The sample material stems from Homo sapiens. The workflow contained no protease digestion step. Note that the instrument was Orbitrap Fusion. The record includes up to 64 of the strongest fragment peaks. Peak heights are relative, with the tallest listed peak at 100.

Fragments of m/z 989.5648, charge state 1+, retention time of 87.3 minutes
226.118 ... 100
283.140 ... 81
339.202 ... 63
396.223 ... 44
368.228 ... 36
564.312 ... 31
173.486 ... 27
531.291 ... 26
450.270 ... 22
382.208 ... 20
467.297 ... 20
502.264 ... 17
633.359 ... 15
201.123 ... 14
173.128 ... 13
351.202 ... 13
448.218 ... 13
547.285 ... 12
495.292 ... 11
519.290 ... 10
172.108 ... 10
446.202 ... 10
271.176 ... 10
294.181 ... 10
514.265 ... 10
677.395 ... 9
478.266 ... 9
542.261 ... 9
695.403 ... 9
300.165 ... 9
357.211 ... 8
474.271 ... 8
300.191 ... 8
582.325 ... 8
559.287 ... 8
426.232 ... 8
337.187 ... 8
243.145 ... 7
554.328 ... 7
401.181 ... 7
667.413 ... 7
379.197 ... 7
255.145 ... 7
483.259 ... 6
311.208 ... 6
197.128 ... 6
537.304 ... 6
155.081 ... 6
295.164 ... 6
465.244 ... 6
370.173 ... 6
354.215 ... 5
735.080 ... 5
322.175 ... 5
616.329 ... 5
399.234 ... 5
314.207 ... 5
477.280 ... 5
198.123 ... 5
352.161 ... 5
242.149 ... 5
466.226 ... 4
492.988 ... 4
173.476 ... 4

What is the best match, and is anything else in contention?
SLVGPQIYL (confidence 0.98)

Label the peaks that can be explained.
295.164  y2
633.359  y5
201.123  b2
300.191  b3
357.211  b4
582.325  b6
695.403  b7
616.329  y5-NH3
339.202  b4-H2O
564.312  b6-H2O
677.395  b7-H2O
173.128  a2
554.328  a6
667.413  a7
283.140  int. GPQ
382.208  int. VGPQ
396.223  int. GPQI
502.264  int. PQIY

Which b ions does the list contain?
b2, b3, b4, b6 and b7.

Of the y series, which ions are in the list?
y2 and y5.

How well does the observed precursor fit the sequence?
Referenced to the computed m/z of 989.5666, the error is -1.8 ppm.